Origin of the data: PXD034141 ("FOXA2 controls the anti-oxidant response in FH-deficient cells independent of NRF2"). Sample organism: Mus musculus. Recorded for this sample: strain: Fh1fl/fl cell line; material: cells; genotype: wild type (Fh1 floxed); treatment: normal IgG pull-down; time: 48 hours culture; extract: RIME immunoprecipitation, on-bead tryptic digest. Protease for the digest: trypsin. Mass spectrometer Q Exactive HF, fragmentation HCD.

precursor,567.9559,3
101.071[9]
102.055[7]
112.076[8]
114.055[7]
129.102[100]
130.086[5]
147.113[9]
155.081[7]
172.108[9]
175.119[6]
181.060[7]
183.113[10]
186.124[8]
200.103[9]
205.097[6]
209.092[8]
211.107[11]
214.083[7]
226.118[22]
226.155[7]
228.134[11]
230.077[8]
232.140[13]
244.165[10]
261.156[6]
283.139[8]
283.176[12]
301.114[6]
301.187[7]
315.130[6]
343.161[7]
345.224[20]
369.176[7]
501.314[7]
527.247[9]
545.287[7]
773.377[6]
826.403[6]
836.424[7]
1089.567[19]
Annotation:
  101.071 immonium Q
  129.102 y1-H2O
  130.086 y1-NH3
  147.113 y1
  211.107 b2-NH3
  228.134 b2
  261.156 y2
  343.161 b3
  545.287 y9++
  836.424 y7
  1089.567 y9
Plausible peptides:
  LNDAQAPK[+27.9949]ADNKFNK (35%)
  anything else (65%)
Neutral mass: 1700.846 Da